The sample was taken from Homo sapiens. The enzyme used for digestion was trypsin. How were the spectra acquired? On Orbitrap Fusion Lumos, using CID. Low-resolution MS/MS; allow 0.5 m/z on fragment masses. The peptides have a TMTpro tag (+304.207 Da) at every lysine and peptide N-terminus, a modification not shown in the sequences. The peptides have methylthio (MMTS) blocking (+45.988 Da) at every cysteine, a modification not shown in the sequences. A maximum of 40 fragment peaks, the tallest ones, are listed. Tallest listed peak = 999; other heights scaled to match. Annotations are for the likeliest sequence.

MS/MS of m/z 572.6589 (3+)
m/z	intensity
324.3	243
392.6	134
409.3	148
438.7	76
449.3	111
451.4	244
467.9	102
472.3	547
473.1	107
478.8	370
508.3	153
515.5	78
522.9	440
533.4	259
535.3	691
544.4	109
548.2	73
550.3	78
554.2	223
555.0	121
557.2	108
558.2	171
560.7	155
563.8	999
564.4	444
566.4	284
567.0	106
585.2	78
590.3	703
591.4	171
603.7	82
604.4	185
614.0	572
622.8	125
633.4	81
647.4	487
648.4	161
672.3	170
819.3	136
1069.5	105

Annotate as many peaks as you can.
y4 472.3
y5 585.2
y6 672.3
y7 819.3
y9 2+ 515.5
y10 2+ 563.8
b3 590.3
b6 2+ 449.3
b7 2+ 522.9
b8 2+ 566.4
b9 2+ 622.8
b8-H2O 2+ 557.2
b9-H2O 2+ or y11 2+ 614.0
y4 13C 473.1
b3 13C 591.4

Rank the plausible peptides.
1. SPTPPLFSLPEAR: 99%

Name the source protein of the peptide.
THO complex subunit 1 (THOC1, Q96FV9), residues 2 to 14.

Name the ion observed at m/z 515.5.
Peak at m/z 515.5, assigned y9 2+: the last 9 residues (PLFSLPEAR), charge 2+.